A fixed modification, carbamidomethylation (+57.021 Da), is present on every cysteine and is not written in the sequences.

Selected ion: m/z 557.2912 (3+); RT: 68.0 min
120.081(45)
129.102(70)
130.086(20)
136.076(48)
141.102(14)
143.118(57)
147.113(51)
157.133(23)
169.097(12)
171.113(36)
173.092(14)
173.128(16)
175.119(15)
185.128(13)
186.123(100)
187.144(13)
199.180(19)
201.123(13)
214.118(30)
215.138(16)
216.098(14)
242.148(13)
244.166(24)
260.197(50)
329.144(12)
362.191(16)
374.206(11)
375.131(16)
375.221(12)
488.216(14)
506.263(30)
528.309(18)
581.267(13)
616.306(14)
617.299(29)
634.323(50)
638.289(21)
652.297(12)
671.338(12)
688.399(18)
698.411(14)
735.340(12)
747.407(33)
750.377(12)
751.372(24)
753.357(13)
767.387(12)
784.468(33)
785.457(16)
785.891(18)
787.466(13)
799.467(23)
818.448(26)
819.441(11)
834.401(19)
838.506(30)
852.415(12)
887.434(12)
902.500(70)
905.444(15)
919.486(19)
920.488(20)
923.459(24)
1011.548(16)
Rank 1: VAGTHDGITAIQMDIK
P(correct): 0.99
Mods: none
Formula: C71H120N20O24S
Calculated mass: 1668.8505 Da
Explained intensity: 54%
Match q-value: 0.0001
Observed mass: 1668.852 Da
Residues the ladder does not order: G3-T4, H5-D6
Labelled peaks:
129.102  y1-H2O
130.086  y1-NH3
143.118  a2
147.113  y1
157.133  int. AI-CO
171.113  b2
173.092  int. TA
185.128  int. AI
187.144  int. IT-CO
215.138  int. IT
242.148  int. IQ
260.197  y2
374.206  y6++
375.131  int. QMD
375.221  y3
488.216  int. IQMD
506.263  y4
581.267  b6
616.306  y5-H2O
617.299  y5-NH3
634.323  y5
638.289  b7
671.338  y12++
747.407  y6
750.377  y14++
751.372  b8
785.891  y15++
818.448  y7
834.401  b9-H2O
852.415  b9
905.444  b10-H2O
919.486  y8
920.488  y8 isotope
923.459  b10

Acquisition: Proteolysis was carried out with trypsin.